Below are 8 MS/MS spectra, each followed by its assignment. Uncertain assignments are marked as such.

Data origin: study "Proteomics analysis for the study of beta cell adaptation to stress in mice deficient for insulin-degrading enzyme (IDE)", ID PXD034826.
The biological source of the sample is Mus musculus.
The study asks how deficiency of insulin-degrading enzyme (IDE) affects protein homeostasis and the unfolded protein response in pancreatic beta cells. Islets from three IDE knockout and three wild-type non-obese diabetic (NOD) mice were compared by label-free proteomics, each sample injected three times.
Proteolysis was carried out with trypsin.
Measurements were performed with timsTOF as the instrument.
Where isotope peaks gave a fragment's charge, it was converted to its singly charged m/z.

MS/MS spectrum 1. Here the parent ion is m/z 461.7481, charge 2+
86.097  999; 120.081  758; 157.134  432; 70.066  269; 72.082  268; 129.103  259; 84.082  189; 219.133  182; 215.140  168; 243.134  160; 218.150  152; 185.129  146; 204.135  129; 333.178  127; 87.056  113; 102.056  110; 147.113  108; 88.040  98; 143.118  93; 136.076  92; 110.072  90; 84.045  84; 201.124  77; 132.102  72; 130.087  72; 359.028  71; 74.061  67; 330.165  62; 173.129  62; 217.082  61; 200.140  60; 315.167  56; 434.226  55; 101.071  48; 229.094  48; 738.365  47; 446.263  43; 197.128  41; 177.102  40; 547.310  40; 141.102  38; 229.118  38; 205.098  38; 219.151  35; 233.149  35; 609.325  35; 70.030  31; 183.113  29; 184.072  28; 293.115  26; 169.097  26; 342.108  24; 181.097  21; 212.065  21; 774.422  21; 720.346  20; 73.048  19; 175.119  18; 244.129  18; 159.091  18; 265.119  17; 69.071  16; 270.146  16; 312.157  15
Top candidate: VEFTIDAK
Match probability: 95%
Modifications: none
Cleavages seen: 6 of 7
Protein match: Filamin-A (Flna, Q8BTM8)
Organism: Mus musculus
Peptide ends: one end was not made by the enzyme
Assignments:
86.097  999 = immonium L/I; 120.081  758 = immonium F; 157.134  432 = ?; 70.066  269 = ?; 72.082  268 = immonium V; 129.103  259 = y1-18; 84.082  189 = immonium K-17; 219.133  182 = ?; 215.140  168 = TI internal; 243.134  160 = ?; 218.150  152 = y2; 185.129  146 = ?; 204.135  129 = ?; 333.178  127 = y3; 87.056  113 = ?; 102.056  110 = immonium E; 147.113  108 = y1; 88.040  98 = immonium D; 143.118  93 = ?; 136.076  92 = ?; 110.072  90 = ?; 84.045  84 = immonium E-18; 201.124  77 = a2; 132.102  72 = ?; 130.087  72 = y1-17; 359.028  71 = ?; 74.061  67 = immonium T; 330.165  62 = TID internal; 173.129  62 = ?; 217.082  61 = ?; 200.140  60 = y2-18; 315.167  56 = y3-18; 434.226  55 = ?; 101.071  48 = ?; 229.094  48 = ?; 738.365  47 = ?; 446.263  43 = y4; 197.128  41 = TI-18 internal; 177.102  40 = ?; 547.310  40 = y5; 141.102  38 = ?; 229.118  38 = b2; 205.098  38 = ?; 219.151  35 = ?; 233.149  35 = ?; 609.325  35 = ?; 70.030  31 = ?; 183.113  29 = ?; 184.072  28 = ?; 293.115  26 = ?; 169.097  26 = ?; 342.108  24 = ?; 181.097  21 = ?; 212.065  21 = ?; 774.422  21 = ?; 720.346  20 = ?; 73.048  19 = ?; 175.119  18 = ?; 244.129  18 = ?; 159.091  18 = ?; 265.119  17 = ?; 69.071  16 = ?; 270.146  16 = ?; 312.157  15 = TID-18 internal

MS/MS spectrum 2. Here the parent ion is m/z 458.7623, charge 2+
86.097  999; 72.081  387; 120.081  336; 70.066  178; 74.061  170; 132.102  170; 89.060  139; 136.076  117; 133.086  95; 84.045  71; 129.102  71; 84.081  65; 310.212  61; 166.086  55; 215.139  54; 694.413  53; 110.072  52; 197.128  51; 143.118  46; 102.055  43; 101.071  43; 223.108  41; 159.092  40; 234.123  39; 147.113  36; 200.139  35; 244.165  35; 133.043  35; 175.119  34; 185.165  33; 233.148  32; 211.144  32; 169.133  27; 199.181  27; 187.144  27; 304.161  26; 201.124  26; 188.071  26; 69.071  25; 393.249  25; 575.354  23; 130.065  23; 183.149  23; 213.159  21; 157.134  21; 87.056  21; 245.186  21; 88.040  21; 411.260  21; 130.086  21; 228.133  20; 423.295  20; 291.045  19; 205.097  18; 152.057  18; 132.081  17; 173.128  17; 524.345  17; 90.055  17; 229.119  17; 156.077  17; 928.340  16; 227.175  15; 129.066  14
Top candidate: LPVLTC[+57.0215]TL
Match probability: 75%
Not ruled out: none of these (prob. 25%)
Assignments:
86.097  999 = immonium L/I; 72.081  387 = immonium V; 120.081  336 = ?; 70.066  178 = immonium P; 74.061  170 = immonium T; 132.102  170 = y1; 89.060  139 = ?; 136.076  117 = ?; 133.086  95 = ?; 84.045  71 = ?; 129.102  71 = ?; 84.081  65 = ?; 310.212  61 = b3; 166.086  55 = ?; 215.139  54 = y2-18; 694.413  53 = ?; 110.072  52 = ?; 197.128  51 = PV internal; 143.118  46 = ?; 102.055  43 = ?; 101.071  43 = ?; 223.108  41 = ?; 159.092  40 = ?; 234.123  39 = ?; 147.113  36 = ?; 200.139  35 = ?; 244.165  35 = ?; 133.043  35 = immonium C(cam); 175.119  34 = ?; 185.165  33 = VL-28 internal; 233.148  32 = y2; 211.144  32 = b2; 169.133  27 = PV-28 internal; 199.181  27 = ?; 187.144  27 = ?; 304.161  26 = ?; 201.124  26 = ?; 188.071  26 = ?; 69.071  25 = ?; 393.249  25 = ?; 575.354  23 = ?; 130.065  23 = ?; 183.149  23 = a2; 213.159  21 = VL internal; 157.134  21 = ?; 87.056  21 = ?; 245.186  21 = ?; 88.040  21 = ?; 411.260  21 = PVLT internal; 130.086  21 = ?; 228.133  20 = ?; 423.295  20 = b4; 291.045  19 = ?; 205.097  18 = ?; 152.057  18 = ?; 132.081  17 = ?; 173.128  17 = ?; 524.345  17 = b5; 90.055  17 = ?; 229.119  17 = ?; 156.077  17 = ?; 928.340  16 = ?; 227.175  15 = ?; 129.066  14 = ?

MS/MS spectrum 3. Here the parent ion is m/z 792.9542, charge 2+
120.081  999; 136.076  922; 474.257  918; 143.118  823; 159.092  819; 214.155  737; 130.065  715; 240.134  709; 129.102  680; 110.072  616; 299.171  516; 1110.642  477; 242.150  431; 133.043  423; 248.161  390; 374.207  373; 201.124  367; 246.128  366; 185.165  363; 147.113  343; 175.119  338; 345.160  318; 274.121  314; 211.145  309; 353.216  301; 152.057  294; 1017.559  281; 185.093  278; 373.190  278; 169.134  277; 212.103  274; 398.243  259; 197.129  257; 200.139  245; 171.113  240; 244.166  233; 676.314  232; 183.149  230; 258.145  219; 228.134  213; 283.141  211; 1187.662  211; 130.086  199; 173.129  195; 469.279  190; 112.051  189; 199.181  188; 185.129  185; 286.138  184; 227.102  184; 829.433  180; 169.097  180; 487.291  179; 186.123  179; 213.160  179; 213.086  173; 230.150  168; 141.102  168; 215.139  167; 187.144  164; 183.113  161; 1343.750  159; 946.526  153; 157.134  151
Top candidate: [+57.0215]-ALGVAVATGLQTELGK
Match probability: 40%
Not ruled out: none of these (prob. 60%)
Assignments:
120.081  999 = ?; 136.076  922 = ?; 474.257  918 = ?; 143.118  823 = ?; 159.092  819 = ?; 214.155  737 = a2; 130.065  715 = ?; 240.134  709 = ?; 129.102  680 = y1-18; 110.072  616 = ?; 299.171  516 = b3; 1110.642  477 = ?; 242.150  431 = b2; 133.043  423 = ?; 248.161  390 = ?; 374.207  373 = ?; 201.124  367 = ?; 246.128  366 = ?; 185.165  363 = ?; 147.113  343 = y1; 175.119  338 = ?; 345.160  318 = ?; 274.121  314 = ?; 211.145  309 = ?; 353.216  301 = ?; 152.057  294 = ?; 1017.559  281 = y10; 185.093  278 = ?; 373.190  278 = ?; 169.134  277 = ?; 212.103  274 = ?; 398.243  259 = b4; 197.129  257 = ?; 200.139  245 = ?; 171.113  240 = ?; 244.166  233 = ?; 676.314  232 = ?; 183.149  230 = ?; 258.145  219 = ?; 228.134  213 = ?; 283.141  211 = ?; 1187.662  211 = y12; 130.086  199 = y1-17; 173.129  195 = ?; 469.279  190 = b5; 112.051  189 = ?; 199.181  188 = ?; 185.129  185 = ?; 286.138  184 = ?; 227.102  184 = ?; 829.433  180 = ?; 169.097  180 = ?; 487.291  179 = ?; 186.123  179 = y2-18; 213.160  179 = ?; 213.086  173 = ?; 230.150  168 = ?; 141.102  168 = ?; 215.139  167 = ?; 187.144  164 = ?; 183.113  161 = ?; 1343.750  159 = y14; 946.526  153 = y9; 157.134  151 = ?

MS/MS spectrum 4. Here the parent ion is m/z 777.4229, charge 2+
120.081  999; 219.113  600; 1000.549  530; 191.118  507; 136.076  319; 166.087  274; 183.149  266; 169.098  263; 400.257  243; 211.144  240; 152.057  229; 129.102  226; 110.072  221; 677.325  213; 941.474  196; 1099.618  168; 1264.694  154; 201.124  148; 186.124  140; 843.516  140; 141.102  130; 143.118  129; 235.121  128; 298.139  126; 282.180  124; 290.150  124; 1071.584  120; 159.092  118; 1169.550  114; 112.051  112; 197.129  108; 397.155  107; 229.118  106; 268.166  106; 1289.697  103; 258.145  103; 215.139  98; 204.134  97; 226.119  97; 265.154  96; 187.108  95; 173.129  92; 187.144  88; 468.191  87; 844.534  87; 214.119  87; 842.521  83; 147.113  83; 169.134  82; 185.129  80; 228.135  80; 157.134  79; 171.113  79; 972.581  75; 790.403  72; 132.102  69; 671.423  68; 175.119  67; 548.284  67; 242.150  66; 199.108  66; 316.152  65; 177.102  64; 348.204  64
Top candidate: AFAPILPHLAEEVF
Match probability: 55%
Not ruled out: none of these (prob. 45%)
Assignments:
120.081  999 = immonium F; 219.113  600 = b2; 1000.549  530 = ?; 191.118  507 = a2; 136.076  319 = ?; 166.087  274 = y1; 183.149  266 = ?; 169.098  263 = ?; 400.257  243 = ?; 211.144  240 = ?; 152.057  229 = ?; 129.102  226 = ?; 110.072  221 = immonium H; 677.325  213 = PHLAEE internal; 941.474  196 = y8; 1099.618  168 = ?; 1264.694  154 = y11; 201.124  148 = ?; 186.124  140 = ?; 843.516  140 = ?; 141.102  130 = ?; 143.118  129 = ?; 235.121  128 = ?; 298.139  126 = ?; 282.180  124 = API internal; 290.150  124 = b3; 1071.584  120 = ?; 159.092  118 = ?; 1169.550  114 = ?; 112.051  112 = ?; 197.129  108 = ?; 397.155  107 = ?; 229.118  106 = ?; 268.166  106 = ?; 1289.697  103 = b12; 258.145  103 = ?; 215.139  98 = ?; 204.134  97 = ?; 226.119  97 = ?; 265.154  96 = y2; 187.108  95 = ?; 173.129  92 = ?; 187.144  88 = ?; 468.191  87 = ?; 844.534  87 = ?; 214.119  87 = ?; 842.521  83 = ?; 147.113  83 = ?; 169.134  82 = ?; 185.129  80 = ?; 228.135  80 = ?; 157.134  79 = ?; 171.113  79 = ?; 972.581  75 = ?; 790.403  72 = ?; 132.102  69 = ?; 671.423  68 = PILPHL internal; 175.119  67 = ?; 548.284  67 = PHLAE internal; 242.150  66 = ?; 199.108  66 = ?; 316.152  65 = ?; 177.102  64 = ?; 348.204  64 = LPH internal

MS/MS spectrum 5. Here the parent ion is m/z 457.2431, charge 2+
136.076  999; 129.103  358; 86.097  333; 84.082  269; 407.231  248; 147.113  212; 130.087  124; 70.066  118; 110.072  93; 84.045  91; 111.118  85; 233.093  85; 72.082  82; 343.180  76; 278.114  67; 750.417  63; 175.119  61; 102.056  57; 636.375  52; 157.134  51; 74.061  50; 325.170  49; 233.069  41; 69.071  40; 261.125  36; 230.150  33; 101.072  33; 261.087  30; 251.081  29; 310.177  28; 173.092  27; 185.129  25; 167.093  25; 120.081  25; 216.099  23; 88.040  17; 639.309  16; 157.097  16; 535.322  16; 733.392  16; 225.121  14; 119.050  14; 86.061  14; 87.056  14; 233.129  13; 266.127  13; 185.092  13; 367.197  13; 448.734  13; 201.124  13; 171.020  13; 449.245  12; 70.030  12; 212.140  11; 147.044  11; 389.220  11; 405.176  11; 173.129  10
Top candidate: YNTKPYK
Match probability: 99%
Modifications: none
Cleavages seen: 6 of 6
Protein match: Neuroendocrine convertase 1 (Pcsk1, P63239)
Organism: Mus musculus
Peptide ends: one end was not made by the enzyme
Assignments:
136.076  999 = immonium Y; 129.103  358 = y1-18; 86.097  333 = ?; 84.082  269 = immonium K-17; 407.231  248 = y3; 147.113  212 = y1; 130.087  124 = y1-17; 70.066  118 = immonium P; 110.072  93 = ?; 84.045  91 = ?; 111.118  85 = ?; 233.093  85 = ?; 72.082  82 = ?; 343.180  76 = ?; 278.114  67 = b2; 750.417  63 = y6; 175.119  61 = ?; 102.056  57 = ?; 636.375  52 = y5; 157.134  51 = ?; 74.061  50 = immonium T; 325.170  49 = ?; 233.069  41 = ?; 69.071  40 = ?; 261.125  36 = PY internal; 230.150  33 = TK internal; 101.072  33 = ?; 261.087  30 = b2-17; 251.081  29 = ?; 310.177  28 = y2; 173.092  27 = ?; 185.129  25 = ?; 167.093  25 = ?; 120.081  25 = ?; 216.099  23 = NT internal; 88.040  17 = ?; 639.309  16 = ?; 157.097  16 = ?; 535.322  16 = y4; 733.392  16 = y6-17; 225.121  14 = ?; 119.050  14 = ?; 86.061  14 = ?; 87.056  14 = immonium N; 233.129  13 = PY-28 internal; 266.127  13 = ?; 185.092  13 = ?; 367.197  13 = y6-17^2; 448.734  13 = parent-17^2; 201.124  13 = ?; 171.020  13 = ?; 449.245  12 = ?; 70.030  12 = ?; 212.140  11 = TK-18 internal; 147.044  11 = ?; 389.220  11 = y3-18; 405.176  11 = ?; 173.129  10 = ?

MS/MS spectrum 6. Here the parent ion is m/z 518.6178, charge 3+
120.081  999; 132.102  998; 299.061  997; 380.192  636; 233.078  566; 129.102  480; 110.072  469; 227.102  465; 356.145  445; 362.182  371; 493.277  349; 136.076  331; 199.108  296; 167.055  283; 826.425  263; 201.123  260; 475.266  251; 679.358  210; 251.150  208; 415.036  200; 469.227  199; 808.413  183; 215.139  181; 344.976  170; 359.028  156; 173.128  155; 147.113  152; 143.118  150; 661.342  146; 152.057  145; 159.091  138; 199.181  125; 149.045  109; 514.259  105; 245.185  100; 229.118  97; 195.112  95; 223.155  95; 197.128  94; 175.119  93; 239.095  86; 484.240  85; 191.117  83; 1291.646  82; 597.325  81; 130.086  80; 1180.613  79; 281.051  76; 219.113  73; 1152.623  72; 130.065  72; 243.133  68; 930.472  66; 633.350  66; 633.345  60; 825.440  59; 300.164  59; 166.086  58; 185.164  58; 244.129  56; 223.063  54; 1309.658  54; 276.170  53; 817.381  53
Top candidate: EIHLWFKPEELI
Match probability: 99%
Modifications: none
Cleavages seen: 8 of 11
Peptide ends: one end was not made by the enzyme
Assignments:
120.081  999 = immonium F; 132.102  998 = y1; 299.061  997 = ?; 380.192  636 = b3; 233.078  566 = ?; 129.102  480 = ?; 110.072  469 = immonium H; 227.102  465 = PE internal; 356.145  445 = PEE internal; 362.182  371 = b3-18; 493.277  349 = b4; 136.076  331 = ?; 199.108  296 = PE-28 internal; 167.055  283 = ?; 826.425  263 = b6; 201.123  260 = ?; 475.266  251 = b4-18; 679.358  210 = b5; 251.150  208 = IH internal; 415.036  200 = ?; 469.227  199 = PEEL internal; 808.413  183 = b6-18; 215.139  181 = a2; 344.976  170 = ?; 359.028  156 = ?; 173.128  155 = ?; 147.113  152 = ?; 143.118  150 = ?; 661.342  146 = b5-18; 152.057  145 = ?; 159.091  138 = immonium W; 199.181  125 = ?; 149.045  109 = ?; 514.259  105 = ?; 245.185  100 = y2; 229.118  97 = ?; 195.112  95 = ?; 223.155  95 = IH-28 internal; 197.128  94 = ?; 175.119  93 = ?; 239.095  86 = ?; 484.240  85 = KPEE internal; 191.117  83 = ?; 1291.646  82 = b10-18; 597.325  81 = ?; 130.086  80 = ?; 1180.613  79 = b9; 281.051  76 = ?; 219.113  73 = ?; 1152.623  72 = a9; 130.065  72 = ?; 243.133  68 = b2; 930.472  66 = ?; 633.350  66 = ?; 633.345  60 = ?; 825.440  59 = ?; 300.164  59 = ?; 166.086  58 = ?; 185.164  58 = ?; 244.129  56 = ?; 223.063  54 = ?; 1309.658  54 = b10; 276.170  53 = FK internal; 817.381  53 = ?

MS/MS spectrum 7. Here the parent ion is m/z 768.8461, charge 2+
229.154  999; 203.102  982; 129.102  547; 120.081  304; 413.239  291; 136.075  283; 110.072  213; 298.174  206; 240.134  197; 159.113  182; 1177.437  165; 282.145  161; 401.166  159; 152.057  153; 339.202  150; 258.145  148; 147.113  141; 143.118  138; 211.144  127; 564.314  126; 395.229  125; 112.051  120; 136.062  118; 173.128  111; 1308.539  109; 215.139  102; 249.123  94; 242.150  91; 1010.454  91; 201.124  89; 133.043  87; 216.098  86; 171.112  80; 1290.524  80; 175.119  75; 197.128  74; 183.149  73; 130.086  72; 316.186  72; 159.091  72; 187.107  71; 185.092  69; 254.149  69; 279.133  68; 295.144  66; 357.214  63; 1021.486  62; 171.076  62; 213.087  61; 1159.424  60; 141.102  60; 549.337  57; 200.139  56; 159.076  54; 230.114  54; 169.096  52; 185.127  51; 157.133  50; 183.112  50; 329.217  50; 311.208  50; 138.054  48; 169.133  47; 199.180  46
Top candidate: SQSSHSYDDSTLPL
Match probability: 50%
Not ruled out: none of these (prob. 50%)
Assignments:
229.154  999 = y2; 203.102  982 = ?; 129.102  547 = ?; 120.081  304 = ?; 413.239  291 = ?; 136.075  283 = immonium Y; 110.072  213 = immonium H; 298.174  206 = ?; 240.134  197 = ?; 159.113  182 = ?; 1177.437  165 = b11-18; 282.145  161 = ?; 401.166  159 = ?; 152.057  153 = ?; 339.202  150 = ?; 258.145  148 = ?; 147.113  141 = ?; 143.118  138 = ?; 211.144  127 = y2-18; 564.314  126 = ?; 395.229  125 = ?; 112.051  120 = ?; 136.062  118 = ?; 173.128  111 = ?; 1308.539  109 = b12; 215.139  102 = ?; 249.123  94 = ?; 242.150  91 = ?; 1010.454  91 = y9; 201.124  89 = ?; 133.043  87 = ?; 216.098  86 = b2; 171.112  80 = ?; 1290.524  80 = b12-18; 175.119  75 = ?; 197.128  74 = ?; 183.149  73 = ?; 130.086  72 = ?; 316.186  72 = ?; 159.091  72 = ?; 187.107  71 = ?; 185.092  69 = ?; 254.149  69 = ?; 279.133  68 = ?; 295.144  66 = ?; 357.214  63 = ?; 1021.486  62 = ?; 171.076  62 = ?; 213.087  61 = ?; 1159.424  60 = ?; 141.102  60 = ?; 549.337  57 = ?; 200.139  56 = ?; 159.076  54 = ?; 230.114  54 = ?; 169.096  52 = ?; 185.127  51 = ?; 157.133  50 = ?; 183.112  50 = ?; 329.217  50 = ?; 311.208  50 = ?; 138.054  48 = ?; 169.133  47 = ?; 199.180  46 = ?

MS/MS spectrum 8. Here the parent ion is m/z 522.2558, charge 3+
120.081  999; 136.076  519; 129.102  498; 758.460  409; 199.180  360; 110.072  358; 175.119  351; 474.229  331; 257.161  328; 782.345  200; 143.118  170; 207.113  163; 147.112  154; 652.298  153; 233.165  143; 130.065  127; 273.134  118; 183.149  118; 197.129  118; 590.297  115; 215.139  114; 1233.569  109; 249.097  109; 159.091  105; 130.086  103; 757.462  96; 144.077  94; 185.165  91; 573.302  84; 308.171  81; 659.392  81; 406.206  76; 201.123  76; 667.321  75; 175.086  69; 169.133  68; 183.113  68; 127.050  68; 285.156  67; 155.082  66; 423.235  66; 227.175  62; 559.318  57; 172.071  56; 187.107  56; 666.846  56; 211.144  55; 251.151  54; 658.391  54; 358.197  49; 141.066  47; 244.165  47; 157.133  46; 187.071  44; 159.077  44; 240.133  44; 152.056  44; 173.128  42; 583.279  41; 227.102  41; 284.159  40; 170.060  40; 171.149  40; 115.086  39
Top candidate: not identified